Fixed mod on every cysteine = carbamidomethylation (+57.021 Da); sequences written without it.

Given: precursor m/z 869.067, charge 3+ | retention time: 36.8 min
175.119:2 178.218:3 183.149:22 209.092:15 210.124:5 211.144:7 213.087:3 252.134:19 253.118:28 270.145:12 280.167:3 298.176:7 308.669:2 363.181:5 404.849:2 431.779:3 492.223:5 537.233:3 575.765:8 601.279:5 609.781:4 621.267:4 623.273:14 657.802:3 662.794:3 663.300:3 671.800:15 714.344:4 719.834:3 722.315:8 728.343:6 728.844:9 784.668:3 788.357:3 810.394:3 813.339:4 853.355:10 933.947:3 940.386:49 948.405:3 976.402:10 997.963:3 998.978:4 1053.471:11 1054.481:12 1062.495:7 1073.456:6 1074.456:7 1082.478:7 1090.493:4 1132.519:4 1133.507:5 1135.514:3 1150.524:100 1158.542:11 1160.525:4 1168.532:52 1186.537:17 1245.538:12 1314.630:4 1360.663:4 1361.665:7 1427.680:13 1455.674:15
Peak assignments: 175.12 -> y1 +R | 363.18 -> y3 +MG | 492.22 -> y4 +E | 621.27 -> y5 +E | 722.32 -> y6 +T | 853.36 -> y7 +M | 940.39 -> y8 +S | 1053.47 -> y9 +I | 1150.52 -> y10 +P | 575.77 -> y10²⁺ | 1360.66 -> y12 +PI | 997.96 -> y17²⁺ | 1062.50 -> y18²⁺ +E | 1168.53 -> y20²⁺ +PD | 270.15 -> b2 +[Delta:H(2)C(2)]-DK | 1082.48 -> b9 | 1245.54 -> b10 +Y | 623.27 -> b10²⁺ | 671.80 -> b11²⁺ +P | 1455.67 -> b12 +I | 728.34 -> b12²⁺ | 1132.52 -> y10-H2O | 1133.51 -> y10-NH3 | 252.13 -> b2-H2O | 253.12 -> b2-NH3 | 662.79 -> b11-H2O²⁺ | 719.83 -> b12-NH3²⁺ | 1054.48 -> a9 | 1427.68 -> a12 | 183.15 -> internal PI-CO | 211.14 -> internal PI | 213.09 -> internal PD | 280.17 -> internal PIS-H2O | 298.18 -> internal PIS | 663.30 -> b11-H2O²⁺ iso1 | 728.84 -> b12²⁺ iso1 | 1361.67 -> y12 iso1
Candidate: [Delta:H(2)C(2)]-DKPDEERGEYPIPISMTEEMGR
Posterior probability: 0.80

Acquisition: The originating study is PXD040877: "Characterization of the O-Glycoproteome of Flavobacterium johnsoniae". The analysed material came from Flavobacterium johnsoniae UW101. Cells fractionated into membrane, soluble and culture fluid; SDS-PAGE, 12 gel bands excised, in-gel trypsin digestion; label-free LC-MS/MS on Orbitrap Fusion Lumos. Experimental condition: strain: UW101; extract: SDS-PAGE gel bands, trypsin digest. Protease for the digest: trypsin. Spectra from Orbitrap Fusion Lumos.